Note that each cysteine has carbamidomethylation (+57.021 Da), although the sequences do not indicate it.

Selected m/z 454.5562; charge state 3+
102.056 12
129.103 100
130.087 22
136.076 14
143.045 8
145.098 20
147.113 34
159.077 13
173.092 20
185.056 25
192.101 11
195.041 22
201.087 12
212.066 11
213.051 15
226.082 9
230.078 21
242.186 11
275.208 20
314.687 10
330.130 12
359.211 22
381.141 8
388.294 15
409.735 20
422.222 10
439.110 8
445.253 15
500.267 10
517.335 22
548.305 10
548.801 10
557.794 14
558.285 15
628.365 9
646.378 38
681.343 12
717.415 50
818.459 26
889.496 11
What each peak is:
- 102.06: immonium E
- 129.10: y1-H2O
- 130.09: y1-NH3
- 145.10: AT-CO internal
- 147.11: y1
- 173.09: AT internal
- 201.09: AE internal
- 212.07: b2-H2O
- 213.05: b2-NH3
- 230.08: b2
- 242.19: LK internal
- 275.21: y2
- 314.69: y5-H2O²⁺
- 330.13: AEE internal
- 359.21: y6²⁺
- 388.29: y3
- 409.74: y7²⁺
- 445.25: y8²⁺
- 517.34: y4
- 557.79: y10-H2O²⁺
- 558.29: y10-NH3²⁺
- 628.37: y5-H2O
- 646.38: y5
- 717.42: y6
- 818.46: y7
- 889.50: y8
Interpretation: DNQDATAEELKK (almost certain)
Modified residues: none
Calculated monoisotopic mass: 1360.6470 Da
Backbone bonds with an ion: 9 of 11
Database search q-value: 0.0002
Source protein: Chaperone protein DnaK (dnaK, Q182E8)
Residues: 549-560
Taxon: Clostridioides difficile
Measured neutral mass: 1360.647 Da

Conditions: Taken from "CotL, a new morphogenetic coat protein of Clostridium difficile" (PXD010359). The sample material stems from Clostridioides difficile 630. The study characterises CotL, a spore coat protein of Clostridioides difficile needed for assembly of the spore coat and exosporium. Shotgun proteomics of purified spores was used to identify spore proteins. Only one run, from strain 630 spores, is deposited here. Sample conditions: strain: 630; material: spores; extract: total spore proteins, urea 8 M. The digest was prepared with trypsin. Spectra were acquired by HCD fragmentation; the instrument was Q Exactive HF.